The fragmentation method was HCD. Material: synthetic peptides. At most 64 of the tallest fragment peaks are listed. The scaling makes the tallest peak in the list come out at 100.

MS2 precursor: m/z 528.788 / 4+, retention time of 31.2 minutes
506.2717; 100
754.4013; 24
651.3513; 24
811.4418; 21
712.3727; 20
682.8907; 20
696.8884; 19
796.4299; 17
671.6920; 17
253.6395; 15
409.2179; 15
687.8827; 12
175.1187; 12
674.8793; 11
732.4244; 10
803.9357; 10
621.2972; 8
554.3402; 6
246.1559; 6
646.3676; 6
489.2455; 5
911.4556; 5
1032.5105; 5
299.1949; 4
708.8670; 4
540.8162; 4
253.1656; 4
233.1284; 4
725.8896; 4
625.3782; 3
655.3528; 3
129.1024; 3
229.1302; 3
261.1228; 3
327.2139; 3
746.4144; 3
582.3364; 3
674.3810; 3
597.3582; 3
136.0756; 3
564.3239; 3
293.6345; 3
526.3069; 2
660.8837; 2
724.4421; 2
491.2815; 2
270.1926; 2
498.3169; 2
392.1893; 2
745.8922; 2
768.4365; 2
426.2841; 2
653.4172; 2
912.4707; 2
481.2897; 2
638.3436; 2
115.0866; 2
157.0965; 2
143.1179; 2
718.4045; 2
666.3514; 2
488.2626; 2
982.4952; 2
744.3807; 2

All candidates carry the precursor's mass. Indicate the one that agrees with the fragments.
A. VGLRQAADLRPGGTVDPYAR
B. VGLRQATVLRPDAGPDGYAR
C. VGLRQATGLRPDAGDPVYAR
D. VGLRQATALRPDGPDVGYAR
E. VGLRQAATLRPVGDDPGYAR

Choice A (VGLRQAADLRPGGTVDPYAR). Ion types: b and y; matched: 20 for A, 10 for B, 11 for C, 9 for D and 10 for E.

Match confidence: very strong, 99%
Ion assignments: a2 129.1024; imm(Y) 136.0756; b2 157.0965; y1 175.1187; y2-17 229.1302; internal PY-28 233.1284; y2 246.1559; y4(2+) 253.6395; internal PY 261.1228; internal LR 270.1926; internal GLR 327.2139; y3-17 392.1893; y3 409.2179; b4 426.2841; y4-18 488.2626; y4-17 489.2455; y4 506.2717; b10(2+) 540.8162; b5 554.3402; y5 621.2972; b6 625.3782; b13(2+) 646.3676; y12(2+) 651.3513; y19(3+) 671.6920; b14-18(2+) 687.8827; b14(2+) 696.8884; y13(2+) 708.8670; y14(2+) 744.3807; b16(2+) 803.9357; b8 811.4418; y10 1032.5105